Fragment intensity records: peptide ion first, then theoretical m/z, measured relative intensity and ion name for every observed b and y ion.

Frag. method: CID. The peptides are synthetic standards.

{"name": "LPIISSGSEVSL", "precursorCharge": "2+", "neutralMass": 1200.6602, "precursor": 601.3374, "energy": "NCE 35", "m_z": [211.144, 219.134, 318.202, 324.228, 437.312, 447.245, 524.344, 534.277, 591.298, 611.376, 668.398, 678.330, 755.430, 765.362, 878.447, 884.472, 983.541, 991.531, 1070.573, 1088.583], "I": [2, 49, 7, 12, 27, 6, 23, 3, 4, 1, 2, 17, 5, 24, 7, 24, 100, 1, 29, 1], "ion": ["b2", "y2", "y3", "b3", "b4", "y4", "b5", "y5", "y6", "b6", "b7", "y7", "b8", "y8", "y9", "b9", "b10", "y10", "b11", "y11"]}

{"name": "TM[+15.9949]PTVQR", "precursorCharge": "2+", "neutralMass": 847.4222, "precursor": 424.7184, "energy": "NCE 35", "m_z": [175.119, 249.090, 252.150, 300.677, 303.178, 346.143, 374.195, 402.246, 447.191, 503.294, 546.259, 600.346, 674.318, 747.382], "I": [1, 29, 1, 3, 1, 1, 2, 4, 1, 1, 1, 100, 1, 1], "ion": ["y1", "b2", "y4++", "y5++", "y2", "b3", "y6++", "y3", "b4", "y4", "b5", "y5", "b6", "y6"]}

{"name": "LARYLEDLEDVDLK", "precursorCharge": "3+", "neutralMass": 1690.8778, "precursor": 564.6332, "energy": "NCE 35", "m_z": [171.118, 185.128, 237.650, 260.197, 295.163, 309.192, 341.230, 359.685, 373.713, 375.224, 416.227, 431.227, 474.292, 487.769, 504.293, 538.261, 552.290, 589.319, 594.803, 609.804, 617.377, 659.338, 676.335, 716.851, 718.362, 746.420, 754.386, 773.393, 789.904, 831.446, 861.446, 946.473, 974.531, 1075.515, 1103.573, 1188.599, 1218.600, 1317.668, 1432.695], "I": [1, 1, 1, 16, 5, 2, 3, 10, 10, 11, 12, 35, 55, 31, 3, 7, 21, 64, 2, 15, 10, 5, 1, 27, 100, 22, 5, 4, 3, 12, 29, 12, 9, 2, 1, 1, 1, 1, 1], "ion": ["b3++", "b2", "y4++", "y2", "y5++", "b5++", "b3", "y6++", "b6++", "y3", "y7++", "b7++", "y4", "b8++", "b4", "y9++", "b9++", "y5", "y10++", "b10++", "b5", "b11++", "y11++", "b12++", "y6", "b6", "y12++", "b13++", "y13++", "y7", "b7", "y8", "b8", "y9", "b9", "y10", "b10", "b11", "b12"]}

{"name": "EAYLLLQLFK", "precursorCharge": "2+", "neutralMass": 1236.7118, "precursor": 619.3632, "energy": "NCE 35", "m_z": [201.087, 294.181, 364.150, 381.250, 407.265, 437.792, 477.234, 519.323, 535.324, 554.842, 590.318, 648.408, 703.403, 761.492, 831.461, 874.576, 944.545, 1037.639, 1091.614, 1108.677], "I": [4, 16, 8, 1, 37, 4, 11, 6, 100, 4, 34, 79, 50, 28, 11, 12, 9, 8, 6, 1], "ion": ["b2", "y2", "b3", "y6++", "y3", "y7++", "b4", "y8++", "y4", "y9++", "b5", "y5", "b6", "y6", "b7", "y7", "b8", "y8", "b9", "y9"]}

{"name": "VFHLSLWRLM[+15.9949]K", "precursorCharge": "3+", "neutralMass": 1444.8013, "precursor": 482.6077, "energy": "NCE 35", "m_z": [147.113, 192.605, 204.120, 247.144, 249.147, 282.170, 292.663, 294.148, 349.205, 375.210, 384.203, 407.232, 431.752, 442.245, 475.268, 497.287, 520.295, 531.810, 563.333, 576.837, 584.319, 600.340, 650.355, 673.874, 697.403, 749.413, 862.497, 883.482, 949.529, 1039.584, 1062.613], "I": [1, 1, 1, 6, 1, 1, 1, 1, 1, 1, 8, 1, 1, 1, 7, 1, 1, 13, 1, 1, 1, 100, 5, 17, 1, 1, 1, 1, 3, 1, 1], "ion": ["y1", "b3++", "y3++", "b2", "b4++", "y4++", "b5++", "y2", "b6++", "y5++", "b3", "y3", "y6++", "b7++", "y7++", "b4", "b8++", "y8++", "y4", "b9++", "b5", "y9++", "b10++", "y10++", "b6", "y5", "y6", "b7", "y7", "b8", "y8"]}

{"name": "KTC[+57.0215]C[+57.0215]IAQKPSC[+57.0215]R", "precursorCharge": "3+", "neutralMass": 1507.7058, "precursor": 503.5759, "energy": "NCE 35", "m_z": [168.078, 175.119, 230.150, 260.121, 275.609, 324.168, 332.151, 335.150, 367.670, 388.198, 390.181, 422.182, 423.716, 480.258, 495.747, 519.234, 544.273, 550.211, 560.273, 587.789, 640.289, 647.329, 663.295, 690.813, 734.332, 775.388, 846.425, 862.391, 959.509, 990.486, 1119.540, 1174.571], "I": [1, 2, 1, 8, 1, 5, 1, 1, 2, 1, 1, 6, 5, 4, 5, 97, 2, 3, 7, 2, 25, 12, 10, 100, 13, 4, 6, 20, 1, 2, 1, 1], "ion": ["y2++", "y1", "b2", "y4++", "b4++", "y5++", "b5++", "y2", "b6++", "y6++", "b3", "y3", "y7++", "y8++", "b8++", "y4", "b9++", "b4", "y9++", "b10++", "y10++", "y5", "b5", "y11++", "b6", "y6", "y7", "b7", "y8", "b8", "y9", "b10"]}

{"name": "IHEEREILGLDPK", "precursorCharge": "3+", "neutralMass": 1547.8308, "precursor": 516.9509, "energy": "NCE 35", "m_z": [147.113, 190.600, 244.166, 251.150, 255.121, 333.172, 359.193, 380.193, 397.693, 454.235, 472.277, 509.235, 510.777, 529.298, 539.288, 585.330, 595.830, 642.382, 649.851, 653.344, 665.337, 701.870, 718.381, 755.466, 794.379, 884.509, 907.463, 1020.547, 1077.569], "I": [1, 1, 34, 3, 1, 1, 1, 1, 1, 4, 1, 1, 6, 1, 2, 1, 9, 1, 5, 100, 1, 1, 1, 1, 1, 1, 3, 1, 1], "ion": ["y1", "b3++", "y2", "b2", "b4++", "b5++", "y3", "b3", "b6++", "b7++", "y4", "b4", "b8++", "y5", "b9++", "y10++", "b10++", "y6", "y11++", "b11++", "b5", "b12++", "y12++", "y7", "b6", "y8", "b7", "b8", "b9"]}

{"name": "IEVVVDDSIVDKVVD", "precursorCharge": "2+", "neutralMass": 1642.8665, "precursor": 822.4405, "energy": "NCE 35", "m_z": [233.113, 243.134, 332.182, 342.202, 394.232, 441.271, 460.277, 495.261, 540.339, 552.775, 575.304, 602.309, 651.843, 655.366, 656.853, 674.372, 701.377, 706.388, 755.922, 770.393, 787.456, 857.425, 874.488, 970.509, 989.515, 1069.578, 1104.542, 1184.604, 1203.610, 1302.679, 1312.699, 1401.747, 1411.768, 1510.836, 1530.790], "I": [3, 1, 2, 5, 1, 8, 2, 1, 14, 1, 7, 1, 1, 5, 89, 11, 2, 93, 100, 8, 5, 3, 2, 10, 3, 14, 8, 12, 6, 3, 26, 2, 87, 1, 1], "ion": ["y2", "b2", "y3", "b3", "y7++", "b4", "y4", "y9++", "b5", "y10++", "y5", "y11++", "y12++", "b6", "b12++", "y6", "y13++", "b13++", "b14++", "b7", "y7", "b8", "y8", "b9", "y9", "b10", "y10", "b11", "y11", "y12", "b12", "y13", "b13", "b14", "y14"]}

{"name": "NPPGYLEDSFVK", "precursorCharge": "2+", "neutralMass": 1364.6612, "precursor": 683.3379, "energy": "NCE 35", "m_z": [212.103, 246.181, 309.156, 366.177, 393.250, 419.221, 480.282, 529.241, 529.264, 577.790, 595.309, 626.316, 642.325, 724.351, 771.367, 837.435, 886.394, 973.426, 1000.499, 1057.520, 1120.495, 1154.573, 1219.563, 1251.626], "I": [3, 1, 3, 1, 1, 1, 6, 4, 4, 100, 6, 90, 4, 10, 2, 14, 3, 4, 5, 10, 1, 52, 2, 1], "ion": ["b2", "y2", "b3", "b4", "y3", "y7++", "y4", "b5", "y9++", "y10++", "y5", "y11++", "b6", "y6", "b7", "y7", "b8", "b9", "y8", "y9", "b10", "y10", "b11", "y11"]}

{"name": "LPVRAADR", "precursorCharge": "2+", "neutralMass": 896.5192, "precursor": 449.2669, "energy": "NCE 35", "m_z": [175.119, 211.144, 233.660, 290.146, 294.664, 304.698, 310.213, 344.198, 361.183, 392.725, 432.220, 466.314, 537.351, 588.321, 608.388, 687.390, 723.415, 784.442], "I": [52, 2, 1, 1, 3, 1, 1, 4, 3, 12, 21, 5, 2, 1, 3, 1, 100, 1], "ion": ["y1", "b2", "b4++", "y2", "y5++", "b6++", "b3", "y6++", "y3", "y7++", "y4", "b4", "b5", "y5", "b6", "y6", "b7", "y7"]}

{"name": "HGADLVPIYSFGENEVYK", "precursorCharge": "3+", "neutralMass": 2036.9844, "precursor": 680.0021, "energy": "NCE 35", "m_z": [266.125, 269.647, 297.156, 310.176, 345.682, 381.152, 402.224, 409.245, 419.701, 483.756, 493.235, 494.236, 527.272, 536.751, 538.287, 593.304, 600.806, 618.283, 629.317, 652.330, 690.357, 693.838, 723.351, 750.859, 772.885, 781.373, 803.441, 815.381, 838.394, 864.915, 886.941, 946.447, 966.504, 985.463, 1053.536, 1072.495, 1200.605, 1235.558, 1348.642, 1386.669, 1445.695], "I": [1, 1, 2, 22, 14, 1, 11, 7, 1, 34, 10, 4, 30, 21, 7, 100, 7, 32, 29, 17, 1, 3, 37, 4, 1, 17, 39, 21, 89, 56, 1, 61, 18, 21, 8, 15, 1, 6, 1, 1, 1], "ion": ["b3", "y4++", "b6++", "y2", "b7++", "b4", "b8++", "y3", "y7++", "b9++", "y8++", "b5", "b10++", "y9++", "y4", "b6", "b11++", "y10++", "b12++", "y5", "b7", "b13++", "y12++", "b14++", "y13++", "y6", "b8", "b15++", "y7", "b16++", "y15++", "b17++", "b9", "y8", "b10", "y9", "b11", "y10", "y11", "b13", "y12"]}

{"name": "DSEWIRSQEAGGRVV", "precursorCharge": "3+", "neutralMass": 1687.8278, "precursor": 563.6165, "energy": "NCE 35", "m_z": [187.132, 203.066, 217.155, 244.153, 279.672, 332.109, 344.193, 373.256, 394.190, 408.222, 430.277, 437.706, 451.738, 487.299, 501.736, 518.188, 529.789, 558.336, 566.257, 586.331, 601.775, 630.286, 631.272, 658.797, 679.370, 687.378, 736.847, 743.892, 786.382, 787.373, 787.408, 815.437, 874.405, 902.469, 1002.464, 1131.506, 1202.544], "I": [1, 3, 1, 1, 4, 8, 2, 2, 3, 2, 12, 2, 9, 66, 16, 22, 94, 18, 1, 93, 29, 10, 19, 1, 100, 22, 2, 30, 13, 15, 15, 1, 2, 2, 4, 1, 1], "ion": ["y3++", "b2", "y2", "y5++", "y6++", "b3", "y7++", "y3", "b6++", "y8++", "y4", "b7++", "y9++", "y5", "b8++", "b4", "y10++", "y6", "b9++", "y11++", "b10++", "b11++", "b5", "b12++", "y12++", "y7", "b13++", "y13++", "b14++", "b6", "y14++", "y8", "b7", "y9", "b8", "b9", "b10"]}

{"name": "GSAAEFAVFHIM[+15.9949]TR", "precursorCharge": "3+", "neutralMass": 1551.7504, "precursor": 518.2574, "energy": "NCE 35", "m_z": [175.119, 212.105, 216.098, 268.647, 276.167, 287.135, 337.176, 410.710, 416.178, 423.202, 460.245, 495.763, 509.243, 536.286, 563.246, 565.785, 569.297, 633.819, 634.283, 639.303, 669.337, 673.345, 689.827, 704.856, 733.352, 748.372, 820.413, 880.420, 919.482], "I": [2, 1, 3, 1, 1, 8, 4, 9, 9, 1, 18, 27, 12, 2, 4, 1, 59, 100, 100, 3, 82, 1, 1, 71, 2, 1, 1, 1, 1], "ion": ["y1", "y3++", "b3", "y4++", "y2", "b4", "y5++", "y6++", "b5", "y3", "y7++", "y8++", "b10++", "y4", "b6", "b11++", "y9++", "y10++", "b7", "b12++", "y11++", "y5", "b13++", "y12++", "b8", "y13++", "y6", "b9", "y7"]}

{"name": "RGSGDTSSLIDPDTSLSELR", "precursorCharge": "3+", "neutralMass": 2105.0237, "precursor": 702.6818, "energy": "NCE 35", "m_z": [214.130, 237.109, 288.203, 301.162, 309.184, 331.149, 352.701, 358.183, 374.665, 403.224, 417.246, 431.207, 460.738, 473.210, 487.749, 504.278, 509.264, 545.262, 566.778, 574.258, 593.789, 617.362, 623.320, 651.302, 661.290, 679.862, 723.378, 745.342, 748.322, 766.894, 801.884, 805.441, 817.418, 845.400, 861.406, 874.931, 903.442, 909.921, 920.468, 946.958, 974.490, 975.469, 1017.521, 1089.517, 1132.548, 1186.570, 1245.632, 1301.597, 1358.716, 1402.645, 1445.748], "I": [1, 1, 11, 1, 1, 1, 1, 1, 2, 2, 15, 19, 2, 4, 73, 34, 94, 73, 67, 6, 9, 17, 22, 6, 8, 12, 3, 12, 19, 3, 23, 10, 3, 23, 82, 1, 3, 19, 8, 2, 44, 22, 100, 59, 62, 1, 9, 1, 1, 1, 1], "ion": ["b2", "b5++", "y2", "b3", "y5++", "b7++", "y6++", "b4", "b8++", "y7++", "y3", "b9++", "y8++", "b5", "b10++", "y4", "y9++", "b11++", "y10++", "b6", "b12++", "y5", "y11++", "b13++", "b7", "y12++", "y13++", "b15++", "b8", "y14++", "b16++", "y7", "y15++", "b17++", "b9", "y16++", "y17++", "b18++", "y8", "y18++", "b10", "y19++", "y9", "b11", "y10", "b12", "y11", "b13", "y12", "b14", "y13"]}